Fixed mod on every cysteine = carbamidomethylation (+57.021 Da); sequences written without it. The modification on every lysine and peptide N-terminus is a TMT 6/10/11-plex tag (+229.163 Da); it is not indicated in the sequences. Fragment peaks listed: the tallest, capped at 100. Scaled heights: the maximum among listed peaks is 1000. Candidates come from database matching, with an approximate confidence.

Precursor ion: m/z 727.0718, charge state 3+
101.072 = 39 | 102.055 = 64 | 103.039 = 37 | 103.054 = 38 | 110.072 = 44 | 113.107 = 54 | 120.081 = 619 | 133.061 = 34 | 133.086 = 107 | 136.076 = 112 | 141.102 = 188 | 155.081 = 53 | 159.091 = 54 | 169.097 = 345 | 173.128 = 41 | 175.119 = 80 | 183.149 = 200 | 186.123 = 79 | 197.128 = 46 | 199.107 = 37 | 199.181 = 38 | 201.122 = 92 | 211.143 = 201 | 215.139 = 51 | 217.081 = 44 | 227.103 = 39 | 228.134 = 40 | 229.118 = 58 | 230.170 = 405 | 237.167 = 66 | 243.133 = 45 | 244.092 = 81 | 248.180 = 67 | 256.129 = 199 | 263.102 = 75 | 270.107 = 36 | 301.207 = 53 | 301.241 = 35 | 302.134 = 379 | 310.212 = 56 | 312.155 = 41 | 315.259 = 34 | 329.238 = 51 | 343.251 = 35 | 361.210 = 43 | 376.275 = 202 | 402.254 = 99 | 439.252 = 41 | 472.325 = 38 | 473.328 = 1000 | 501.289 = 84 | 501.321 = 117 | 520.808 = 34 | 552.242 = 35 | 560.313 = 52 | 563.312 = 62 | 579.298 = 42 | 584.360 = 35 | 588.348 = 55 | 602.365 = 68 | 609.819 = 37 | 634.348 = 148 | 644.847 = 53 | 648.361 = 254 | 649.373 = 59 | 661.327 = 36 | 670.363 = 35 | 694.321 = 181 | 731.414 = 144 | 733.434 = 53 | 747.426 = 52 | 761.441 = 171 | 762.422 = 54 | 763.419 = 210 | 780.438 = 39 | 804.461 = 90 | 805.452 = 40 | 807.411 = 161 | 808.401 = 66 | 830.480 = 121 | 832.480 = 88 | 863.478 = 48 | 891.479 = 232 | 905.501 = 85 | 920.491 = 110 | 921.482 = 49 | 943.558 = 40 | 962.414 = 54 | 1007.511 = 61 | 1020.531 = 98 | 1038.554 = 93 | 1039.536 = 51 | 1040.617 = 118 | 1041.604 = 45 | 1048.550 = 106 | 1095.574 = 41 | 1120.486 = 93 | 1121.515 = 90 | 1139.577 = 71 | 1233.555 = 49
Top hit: ATVFDQFTPLVEEPK
Estimated confidence: high, 99%
Modified residues: only the fixed ones | Chemical formula: C96[13C]8H161N19[15N]2O29 | Calculated monoisotopic mass: 2178.1978 Da | Bond coverage: 13 of 14 | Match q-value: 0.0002 | Neutral mass: 2178.194 Da | Peptide ends: one end was not made by the enzyme | Residues the ladder does not order: F4-D5
Peaks accounted for: 473.33: y2 | 120.08: imm F | 230.17: whole tag | 891.48: b6 | 763.42: b5 | 376.28: y1 | 731.41: y4 | 830.48: y5 | 1040.62: y7 | 501.32: b3 | 402.25: b2 | 1020.53: b7-H2O | 1038.55: b7 | 1139.58: b8 | 602.37: y3 | 237.17: y2^2 | 102.06: imm E | 310.21: internal-PLV | 301.21: b1 | 863.48: a6 | 439.25: internal-PLVE | 943.56: y6 | 101.07: imm Q | 584.36: y3-H2O | 520.81: y7^2

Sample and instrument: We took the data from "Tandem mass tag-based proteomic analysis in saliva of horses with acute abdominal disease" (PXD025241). Taxonomy: Equus caballus. Recorded for this sample: material: saliva; mixed conditions: acute abdominal disease and healthy horses with pooled internal standard. Proteins were digested with trypsin. Instrument = Q Exactive Plus.